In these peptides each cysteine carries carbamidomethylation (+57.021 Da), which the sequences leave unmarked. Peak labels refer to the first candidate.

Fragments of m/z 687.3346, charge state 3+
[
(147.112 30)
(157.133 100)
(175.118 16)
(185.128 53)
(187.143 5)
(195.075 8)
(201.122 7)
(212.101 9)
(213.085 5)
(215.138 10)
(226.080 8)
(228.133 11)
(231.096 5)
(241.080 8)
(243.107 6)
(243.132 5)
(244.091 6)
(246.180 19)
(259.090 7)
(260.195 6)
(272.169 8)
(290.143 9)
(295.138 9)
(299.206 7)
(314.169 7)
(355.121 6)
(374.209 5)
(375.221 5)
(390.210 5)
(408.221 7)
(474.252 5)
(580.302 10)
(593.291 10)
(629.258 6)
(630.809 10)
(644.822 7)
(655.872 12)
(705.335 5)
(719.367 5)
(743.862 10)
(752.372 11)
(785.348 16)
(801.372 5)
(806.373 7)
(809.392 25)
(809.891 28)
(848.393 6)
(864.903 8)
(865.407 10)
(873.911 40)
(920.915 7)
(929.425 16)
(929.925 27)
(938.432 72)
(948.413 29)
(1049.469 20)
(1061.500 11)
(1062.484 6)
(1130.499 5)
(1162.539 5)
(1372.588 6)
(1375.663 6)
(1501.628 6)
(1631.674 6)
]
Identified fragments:
y1 147.112
y2 246.180
y3 375.221
y6 705.335
y10 2+ 580.302
y11 2+ 644.822
y12 1375.663
y13 2+ 752.372
y14 2+ 809.392
y15 2+ 873.911
y16 2+ 938.432
b2 185.128
b3 314.169
y7-H2O 801.372
y13-NH3 2+ 743.862
y15-H2O 2+ 864.903
y16-H2O 2+ 929.425
y16-NH3 2+ 929.925
a2 157.133
internal-LE-CO 215.138
internal-EN-H2O 226.080
internal-EE-CO 231.096
internal-EE-H2O 241.080
internal-NQ 243.107
internal-LE 243.132
internal-EN 244.091
internal-EE 259.090
y14 2+ isotope 809.891
y15-H2O 2+ isotope 865.407
Interpretation: ALEENQSEALRNSNEEVK
Confidence in the match: very high
Other contenders: none in contention
Modified residues: none | Molecular formula: C83H138N26O35 | Monoisotopic mass: 2058.9818 Da | Intensity explained: 65% | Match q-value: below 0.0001 | Neutral mass: 2058.982 Da | Order taken from the database: A1-L2, A9-N12, S13-E15

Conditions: The sample analysed here came from Sparus aurata. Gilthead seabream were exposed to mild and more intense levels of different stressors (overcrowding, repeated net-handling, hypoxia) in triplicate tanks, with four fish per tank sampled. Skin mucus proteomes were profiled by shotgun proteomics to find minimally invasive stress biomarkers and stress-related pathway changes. Experimental condition: material: skin mucus; treatment: hypoxia. Digest: trypsin. Instrument of acquisition: Q Exactive.